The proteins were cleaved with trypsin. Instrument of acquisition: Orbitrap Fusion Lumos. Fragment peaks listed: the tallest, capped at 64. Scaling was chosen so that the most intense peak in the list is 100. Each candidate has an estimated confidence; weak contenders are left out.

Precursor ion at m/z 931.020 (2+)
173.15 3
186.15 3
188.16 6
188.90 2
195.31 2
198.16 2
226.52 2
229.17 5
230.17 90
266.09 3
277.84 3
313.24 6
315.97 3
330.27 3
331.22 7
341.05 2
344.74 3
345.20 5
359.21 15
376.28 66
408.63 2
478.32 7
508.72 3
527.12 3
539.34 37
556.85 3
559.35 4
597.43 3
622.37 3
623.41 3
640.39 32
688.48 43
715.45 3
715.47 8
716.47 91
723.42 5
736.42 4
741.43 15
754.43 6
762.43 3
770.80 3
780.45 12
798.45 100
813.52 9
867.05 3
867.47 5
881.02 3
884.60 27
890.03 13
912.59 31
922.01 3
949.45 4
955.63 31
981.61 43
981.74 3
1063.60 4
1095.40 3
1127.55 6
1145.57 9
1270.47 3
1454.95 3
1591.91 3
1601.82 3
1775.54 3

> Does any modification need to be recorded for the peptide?
Yes (a TMT 6/10/11-plex tag on the N-terminus, a TMT 6/10/11-plex tag on K2, trioxidation on C5 and a TMT 6/10/11-plex tag on K10).

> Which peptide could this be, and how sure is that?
{"[TMT6plex]-EK[TMT6plex]PVC[Trioxidation]GTTYK[TMT6plex]": "strong"}

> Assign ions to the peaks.
y1 at 376.28, y2 at 539.34, y3 at 640.39, y4 at 741.43, y5 at 798.45, y6 at 949.45, y8 at 1145.57, b1 at 359.21, b2 at 716.47, b3 at 813.52, b4 at 912.59, y3-H2O at 622.37, y4-H2O at 723.42, y5-H2O at 780.45, y8-H2O at 1127.55, a1 at 331.22, a2 at 688.48, a4 at 884.60, parent-H2O++ at 922.01, whole tag at 230.17

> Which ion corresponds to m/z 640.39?
Ion y3 is the peak at m/z 640.39: the last 3 residues (TYK), charge 1+.

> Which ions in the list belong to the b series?
b1, b2, b3 and b4.

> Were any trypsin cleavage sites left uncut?
No missed sites.

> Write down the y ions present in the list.
y1, y2, y3, y4, y5, y6 and y8.